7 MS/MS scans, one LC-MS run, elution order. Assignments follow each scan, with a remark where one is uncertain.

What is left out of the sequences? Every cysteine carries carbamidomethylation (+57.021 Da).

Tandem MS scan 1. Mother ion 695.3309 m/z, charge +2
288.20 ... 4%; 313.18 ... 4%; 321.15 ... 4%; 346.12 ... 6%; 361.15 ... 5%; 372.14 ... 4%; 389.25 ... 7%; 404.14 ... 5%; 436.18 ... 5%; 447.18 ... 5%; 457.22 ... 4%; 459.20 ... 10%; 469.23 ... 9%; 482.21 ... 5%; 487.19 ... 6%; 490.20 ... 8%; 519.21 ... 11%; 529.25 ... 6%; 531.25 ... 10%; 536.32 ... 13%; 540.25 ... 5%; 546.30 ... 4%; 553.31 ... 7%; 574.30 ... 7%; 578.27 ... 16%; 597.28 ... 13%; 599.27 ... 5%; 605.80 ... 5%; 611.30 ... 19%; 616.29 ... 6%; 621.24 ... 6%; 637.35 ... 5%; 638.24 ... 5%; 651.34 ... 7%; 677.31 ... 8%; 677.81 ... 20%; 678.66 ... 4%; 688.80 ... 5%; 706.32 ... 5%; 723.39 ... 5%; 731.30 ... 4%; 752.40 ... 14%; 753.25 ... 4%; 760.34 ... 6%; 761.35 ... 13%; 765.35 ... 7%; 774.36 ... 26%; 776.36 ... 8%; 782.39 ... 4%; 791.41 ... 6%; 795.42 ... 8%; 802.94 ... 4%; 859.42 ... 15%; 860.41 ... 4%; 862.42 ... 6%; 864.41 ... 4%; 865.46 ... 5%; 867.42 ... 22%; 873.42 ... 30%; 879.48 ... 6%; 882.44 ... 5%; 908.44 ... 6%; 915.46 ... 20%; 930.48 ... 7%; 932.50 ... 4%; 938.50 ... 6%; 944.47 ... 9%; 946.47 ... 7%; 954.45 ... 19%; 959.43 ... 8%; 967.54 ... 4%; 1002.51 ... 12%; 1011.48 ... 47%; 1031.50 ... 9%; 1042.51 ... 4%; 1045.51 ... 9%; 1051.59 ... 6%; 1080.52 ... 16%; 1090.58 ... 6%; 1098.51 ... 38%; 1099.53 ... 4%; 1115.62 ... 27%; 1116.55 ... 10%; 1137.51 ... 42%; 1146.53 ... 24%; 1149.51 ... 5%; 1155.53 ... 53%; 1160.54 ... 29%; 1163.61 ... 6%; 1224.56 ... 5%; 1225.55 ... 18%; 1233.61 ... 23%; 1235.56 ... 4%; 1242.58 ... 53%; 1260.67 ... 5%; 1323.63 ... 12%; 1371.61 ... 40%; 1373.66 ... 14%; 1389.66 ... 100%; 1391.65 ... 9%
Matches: unknown
Observed mass: 1388.647 Da

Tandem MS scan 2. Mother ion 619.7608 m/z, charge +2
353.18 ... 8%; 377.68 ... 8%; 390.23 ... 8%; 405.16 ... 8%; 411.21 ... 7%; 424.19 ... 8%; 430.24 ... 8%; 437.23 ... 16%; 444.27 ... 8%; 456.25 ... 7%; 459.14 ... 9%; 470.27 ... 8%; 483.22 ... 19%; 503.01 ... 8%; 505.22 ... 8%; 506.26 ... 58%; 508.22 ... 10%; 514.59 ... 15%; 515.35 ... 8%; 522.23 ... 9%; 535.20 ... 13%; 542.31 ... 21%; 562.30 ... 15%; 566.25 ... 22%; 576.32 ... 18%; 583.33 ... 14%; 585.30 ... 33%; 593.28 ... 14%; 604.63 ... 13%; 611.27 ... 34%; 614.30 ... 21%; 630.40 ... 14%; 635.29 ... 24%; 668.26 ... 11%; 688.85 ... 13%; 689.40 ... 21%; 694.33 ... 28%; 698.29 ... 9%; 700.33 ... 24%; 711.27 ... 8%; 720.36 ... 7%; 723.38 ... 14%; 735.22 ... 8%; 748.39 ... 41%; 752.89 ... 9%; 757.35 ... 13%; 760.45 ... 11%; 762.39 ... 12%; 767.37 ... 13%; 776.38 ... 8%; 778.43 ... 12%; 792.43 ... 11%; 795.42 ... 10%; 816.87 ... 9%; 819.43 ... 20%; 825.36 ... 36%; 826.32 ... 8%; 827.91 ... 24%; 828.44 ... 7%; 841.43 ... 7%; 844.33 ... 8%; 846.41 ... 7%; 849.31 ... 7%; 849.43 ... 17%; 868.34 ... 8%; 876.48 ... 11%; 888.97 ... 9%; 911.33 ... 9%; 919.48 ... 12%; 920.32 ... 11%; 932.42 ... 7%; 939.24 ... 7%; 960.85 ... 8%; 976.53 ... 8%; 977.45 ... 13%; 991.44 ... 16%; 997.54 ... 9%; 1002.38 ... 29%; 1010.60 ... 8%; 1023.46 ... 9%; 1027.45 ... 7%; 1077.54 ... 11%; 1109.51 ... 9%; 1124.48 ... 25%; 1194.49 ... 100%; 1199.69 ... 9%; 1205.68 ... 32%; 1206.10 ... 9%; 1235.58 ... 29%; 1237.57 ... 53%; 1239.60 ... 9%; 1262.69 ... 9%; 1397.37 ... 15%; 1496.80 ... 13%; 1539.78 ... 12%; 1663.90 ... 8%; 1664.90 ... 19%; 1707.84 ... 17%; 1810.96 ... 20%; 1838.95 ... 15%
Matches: no reliable match
Observed mass: 1237.507 Da
Several fragments fit a peptide of similar m/z: RIAEDDGKPRPAFSNALEPDFK, charge 4, m/z 619.06; its peaks: 470.27 [b4], 506.26 [y4], 585.30 [b5], 700.33 [b6], 748.39 [y6], 757.35 [b7], 819.43 [y7], 1838.95 [b17]

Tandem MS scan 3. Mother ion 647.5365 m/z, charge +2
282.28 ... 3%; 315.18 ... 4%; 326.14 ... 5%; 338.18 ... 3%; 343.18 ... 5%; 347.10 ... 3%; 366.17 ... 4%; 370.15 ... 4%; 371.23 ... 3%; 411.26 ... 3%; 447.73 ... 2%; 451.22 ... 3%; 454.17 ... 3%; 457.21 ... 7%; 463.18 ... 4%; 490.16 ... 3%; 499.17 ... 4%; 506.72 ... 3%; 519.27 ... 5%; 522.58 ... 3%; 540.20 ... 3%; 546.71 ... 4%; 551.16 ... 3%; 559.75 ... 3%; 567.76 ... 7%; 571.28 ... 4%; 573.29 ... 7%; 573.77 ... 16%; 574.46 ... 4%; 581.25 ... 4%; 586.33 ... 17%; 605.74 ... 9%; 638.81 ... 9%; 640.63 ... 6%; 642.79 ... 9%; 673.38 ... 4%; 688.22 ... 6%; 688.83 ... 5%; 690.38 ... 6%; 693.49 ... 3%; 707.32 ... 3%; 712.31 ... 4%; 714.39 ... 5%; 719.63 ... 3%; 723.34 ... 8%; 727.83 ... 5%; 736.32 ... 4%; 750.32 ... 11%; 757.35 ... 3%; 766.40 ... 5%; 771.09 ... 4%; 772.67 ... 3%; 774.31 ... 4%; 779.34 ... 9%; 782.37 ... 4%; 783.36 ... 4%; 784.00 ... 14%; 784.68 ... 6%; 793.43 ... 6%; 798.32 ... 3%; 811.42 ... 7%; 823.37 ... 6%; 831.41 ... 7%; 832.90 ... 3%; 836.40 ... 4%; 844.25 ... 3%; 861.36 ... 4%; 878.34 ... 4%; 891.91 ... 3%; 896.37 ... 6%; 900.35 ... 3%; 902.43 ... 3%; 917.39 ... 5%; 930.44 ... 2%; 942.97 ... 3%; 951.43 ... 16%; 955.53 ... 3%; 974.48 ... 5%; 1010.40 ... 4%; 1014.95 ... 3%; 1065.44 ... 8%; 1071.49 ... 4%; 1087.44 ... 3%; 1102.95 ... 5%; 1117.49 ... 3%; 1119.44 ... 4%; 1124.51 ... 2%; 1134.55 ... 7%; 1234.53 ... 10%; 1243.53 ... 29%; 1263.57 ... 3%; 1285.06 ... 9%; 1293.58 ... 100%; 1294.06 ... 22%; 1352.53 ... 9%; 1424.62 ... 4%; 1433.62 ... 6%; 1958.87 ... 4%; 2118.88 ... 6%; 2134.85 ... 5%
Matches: no reliable match
Observed mass: 1293.058 Da

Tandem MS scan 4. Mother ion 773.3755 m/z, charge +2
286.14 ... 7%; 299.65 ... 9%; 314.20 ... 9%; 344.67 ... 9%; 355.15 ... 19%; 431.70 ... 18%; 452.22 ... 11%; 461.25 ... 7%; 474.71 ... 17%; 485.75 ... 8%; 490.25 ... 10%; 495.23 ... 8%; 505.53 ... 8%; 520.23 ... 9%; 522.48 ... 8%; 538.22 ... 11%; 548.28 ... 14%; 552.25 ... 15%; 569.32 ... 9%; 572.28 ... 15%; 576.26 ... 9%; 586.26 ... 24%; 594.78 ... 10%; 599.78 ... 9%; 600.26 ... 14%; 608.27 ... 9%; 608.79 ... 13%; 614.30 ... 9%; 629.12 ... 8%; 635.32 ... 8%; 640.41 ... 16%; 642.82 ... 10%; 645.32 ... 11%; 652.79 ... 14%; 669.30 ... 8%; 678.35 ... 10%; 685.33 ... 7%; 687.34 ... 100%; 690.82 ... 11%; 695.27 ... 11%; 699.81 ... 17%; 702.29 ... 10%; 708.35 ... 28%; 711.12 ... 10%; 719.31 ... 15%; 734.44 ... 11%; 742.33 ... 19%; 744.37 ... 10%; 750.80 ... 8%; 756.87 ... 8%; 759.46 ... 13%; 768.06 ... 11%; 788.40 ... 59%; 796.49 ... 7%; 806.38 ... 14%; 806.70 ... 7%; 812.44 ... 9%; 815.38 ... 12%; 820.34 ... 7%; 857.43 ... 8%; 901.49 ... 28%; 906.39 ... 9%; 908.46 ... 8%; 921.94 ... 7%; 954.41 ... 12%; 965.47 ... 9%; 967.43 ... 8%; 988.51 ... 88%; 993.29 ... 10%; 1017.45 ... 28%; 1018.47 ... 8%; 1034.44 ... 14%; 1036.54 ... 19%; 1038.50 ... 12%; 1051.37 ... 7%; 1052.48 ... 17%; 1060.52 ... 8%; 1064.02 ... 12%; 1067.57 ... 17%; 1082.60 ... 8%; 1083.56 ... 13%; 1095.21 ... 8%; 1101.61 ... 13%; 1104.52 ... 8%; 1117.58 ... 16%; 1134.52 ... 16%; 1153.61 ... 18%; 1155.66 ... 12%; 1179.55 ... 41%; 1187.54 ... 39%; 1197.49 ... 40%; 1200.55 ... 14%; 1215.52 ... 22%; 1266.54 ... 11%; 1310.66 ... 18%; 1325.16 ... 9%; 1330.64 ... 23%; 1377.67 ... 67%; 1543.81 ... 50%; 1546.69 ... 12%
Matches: no peptide assigned
Observed mass: 1544.736 Da

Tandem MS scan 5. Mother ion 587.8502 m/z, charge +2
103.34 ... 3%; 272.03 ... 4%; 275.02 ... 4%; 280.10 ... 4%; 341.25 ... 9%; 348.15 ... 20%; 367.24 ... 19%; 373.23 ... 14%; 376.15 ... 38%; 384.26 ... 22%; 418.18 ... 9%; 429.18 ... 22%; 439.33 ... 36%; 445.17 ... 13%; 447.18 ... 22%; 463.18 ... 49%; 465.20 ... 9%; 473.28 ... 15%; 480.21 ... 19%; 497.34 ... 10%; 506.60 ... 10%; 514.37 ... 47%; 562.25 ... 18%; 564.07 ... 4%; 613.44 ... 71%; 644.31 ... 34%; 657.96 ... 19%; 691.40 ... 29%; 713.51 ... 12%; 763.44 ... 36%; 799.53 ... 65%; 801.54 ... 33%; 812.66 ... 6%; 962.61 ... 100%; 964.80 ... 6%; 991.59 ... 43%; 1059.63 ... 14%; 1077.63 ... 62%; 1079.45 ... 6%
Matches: no peptide assigned
Observed mass: 1173.686 Da

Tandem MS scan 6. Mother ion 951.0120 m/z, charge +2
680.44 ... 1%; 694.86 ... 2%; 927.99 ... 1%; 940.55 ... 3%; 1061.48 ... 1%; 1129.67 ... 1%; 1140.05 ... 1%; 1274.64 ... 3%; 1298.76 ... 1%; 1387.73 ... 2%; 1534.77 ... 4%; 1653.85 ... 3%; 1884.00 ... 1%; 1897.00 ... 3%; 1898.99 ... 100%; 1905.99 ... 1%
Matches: none found
Observed mass: 1900.009 Da

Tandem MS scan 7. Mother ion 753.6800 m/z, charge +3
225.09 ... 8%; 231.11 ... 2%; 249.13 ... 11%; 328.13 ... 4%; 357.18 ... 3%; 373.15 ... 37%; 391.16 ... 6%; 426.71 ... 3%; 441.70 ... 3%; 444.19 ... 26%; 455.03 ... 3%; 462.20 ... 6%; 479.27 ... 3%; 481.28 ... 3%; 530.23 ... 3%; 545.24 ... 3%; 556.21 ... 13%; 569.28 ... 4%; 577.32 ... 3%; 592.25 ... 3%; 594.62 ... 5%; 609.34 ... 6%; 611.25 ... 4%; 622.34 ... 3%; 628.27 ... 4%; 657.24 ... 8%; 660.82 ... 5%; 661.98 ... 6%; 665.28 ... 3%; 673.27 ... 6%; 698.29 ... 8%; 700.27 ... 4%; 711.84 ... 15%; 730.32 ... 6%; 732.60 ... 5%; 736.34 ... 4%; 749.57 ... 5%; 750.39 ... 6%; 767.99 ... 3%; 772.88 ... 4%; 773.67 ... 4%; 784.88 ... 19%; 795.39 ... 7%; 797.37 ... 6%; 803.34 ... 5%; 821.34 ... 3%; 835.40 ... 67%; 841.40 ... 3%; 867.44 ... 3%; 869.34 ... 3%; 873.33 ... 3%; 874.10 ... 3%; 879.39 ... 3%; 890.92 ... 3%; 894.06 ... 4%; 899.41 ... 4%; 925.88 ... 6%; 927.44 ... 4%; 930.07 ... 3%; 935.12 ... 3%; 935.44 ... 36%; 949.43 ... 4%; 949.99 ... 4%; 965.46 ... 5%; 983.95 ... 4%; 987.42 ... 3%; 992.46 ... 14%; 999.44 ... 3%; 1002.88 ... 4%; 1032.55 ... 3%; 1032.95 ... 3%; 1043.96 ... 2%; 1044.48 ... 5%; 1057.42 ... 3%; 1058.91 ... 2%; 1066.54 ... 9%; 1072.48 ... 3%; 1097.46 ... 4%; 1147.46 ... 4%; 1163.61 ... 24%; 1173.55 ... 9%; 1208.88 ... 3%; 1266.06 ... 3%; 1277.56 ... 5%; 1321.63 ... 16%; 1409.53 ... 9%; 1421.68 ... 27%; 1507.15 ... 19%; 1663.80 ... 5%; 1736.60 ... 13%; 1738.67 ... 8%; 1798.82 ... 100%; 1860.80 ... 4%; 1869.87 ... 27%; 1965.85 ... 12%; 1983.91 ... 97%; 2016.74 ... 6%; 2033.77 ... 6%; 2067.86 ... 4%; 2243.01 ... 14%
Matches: none found
Observed mass: 2258.018 Da
Several fragments fit a peptide of similar m/z: EFNAETFTFHADICTLSEK, charge 3, m/z 754.01; its peaks: 391.16 [b3], 577.32 [y5], 965.46 [y8], 1421.68 [y12], 1798.82 [y15], 1869.87 [y16], 1983.91 [y17]

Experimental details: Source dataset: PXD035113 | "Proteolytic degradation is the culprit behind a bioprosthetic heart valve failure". Taxonomy: Homo sapiens. Protease for the digest: trypsin. Instrument = maXis.